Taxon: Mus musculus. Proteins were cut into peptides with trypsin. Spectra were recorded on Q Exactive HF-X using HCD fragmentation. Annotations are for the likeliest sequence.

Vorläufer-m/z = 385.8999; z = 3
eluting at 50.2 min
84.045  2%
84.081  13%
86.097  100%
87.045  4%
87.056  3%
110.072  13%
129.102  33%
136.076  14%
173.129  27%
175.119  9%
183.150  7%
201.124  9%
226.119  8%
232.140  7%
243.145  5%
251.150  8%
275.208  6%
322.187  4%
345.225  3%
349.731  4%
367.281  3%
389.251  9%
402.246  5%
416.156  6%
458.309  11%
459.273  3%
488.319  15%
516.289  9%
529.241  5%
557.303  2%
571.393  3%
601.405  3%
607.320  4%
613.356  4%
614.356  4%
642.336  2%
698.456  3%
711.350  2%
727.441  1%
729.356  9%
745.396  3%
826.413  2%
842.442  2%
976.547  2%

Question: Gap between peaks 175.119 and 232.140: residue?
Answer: gap=57.021; residue=glycine (G); residue mass=57.021

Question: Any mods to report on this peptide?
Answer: No, none.

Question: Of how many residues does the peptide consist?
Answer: Length: 13 residues.

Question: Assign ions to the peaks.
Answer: y1 175.119; y2 232.140; y3 345.225; y4 402.246; y6 516.289; y9 745.396; imm(L/I) 86.097

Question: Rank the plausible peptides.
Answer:
1) VVLVTGAGGGLGR	99%
Further peaks fit a co-eluting peptide: LSLLHYDPIVNKK [z=4] - b2 201.124; y2 275.208; y3 389.251; y4 488.319; y5 601.405; y6 698.456; b7 842.442; y8 976.547